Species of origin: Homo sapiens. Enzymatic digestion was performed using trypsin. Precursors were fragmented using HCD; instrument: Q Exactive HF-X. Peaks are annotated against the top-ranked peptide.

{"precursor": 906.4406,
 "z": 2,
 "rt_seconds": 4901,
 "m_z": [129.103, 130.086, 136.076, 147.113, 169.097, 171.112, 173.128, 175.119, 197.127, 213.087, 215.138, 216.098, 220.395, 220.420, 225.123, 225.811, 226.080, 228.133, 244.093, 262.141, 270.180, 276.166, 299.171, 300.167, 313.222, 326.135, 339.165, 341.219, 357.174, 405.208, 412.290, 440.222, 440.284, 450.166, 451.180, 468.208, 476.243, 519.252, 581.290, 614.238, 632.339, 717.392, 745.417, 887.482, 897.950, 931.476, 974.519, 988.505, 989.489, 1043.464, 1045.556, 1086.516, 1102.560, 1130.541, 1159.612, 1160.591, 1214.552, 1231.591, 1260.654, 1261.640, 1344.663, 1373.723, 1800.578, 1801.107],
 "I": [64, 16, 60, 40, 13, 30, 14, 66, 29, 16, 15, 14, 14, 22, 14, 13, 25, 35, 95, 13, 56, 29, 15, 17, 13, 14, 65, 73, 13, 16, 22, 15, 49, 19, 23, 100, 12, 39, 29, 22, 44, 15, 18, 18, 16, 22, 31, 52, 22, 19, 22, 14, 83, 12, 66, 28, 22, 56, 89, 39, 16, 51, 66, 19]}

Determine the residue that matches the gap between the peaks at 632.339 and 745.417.
A difference of 113.078 is observed; it matches leucine or isoleucine (L/I), residue mass 113.084.

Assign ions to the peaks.
175.119 is y1, 197.127 is a2, 225.123 is b2, 226.080 is internal-GGE-H2O, 244.093 is internal-GGE, 276.166 is y2, 339.165 is b3, 357.174 is internal-INE, 405.208 is y3, 451.180 is b4-NH3, 468.208 is b4, 519.252 is y4, 581.290 is b5, 632.339 is y5, 745.417 is y6, 931.476 is y8, 988.505 is y9, 1102.560 is y10, 1214.552 is y11-NH3, 1231.591 is y11, 1344.663 is y12

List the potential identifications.
#1 [Gln->pyro-Glu]-QINELENGGEILNETR (confidence 99%)
Probably mixed in: GLVAVITGGASGLGLATAER, 2+, precursor 907.01. Ions: 171.112 is b2, 270.180 is b3, 341.219 is b4, 440.284 is b5, 476.243 is y4, 717.392 is y7, 974.519 is y10, 1045.556 is y11, 1260.654 is y14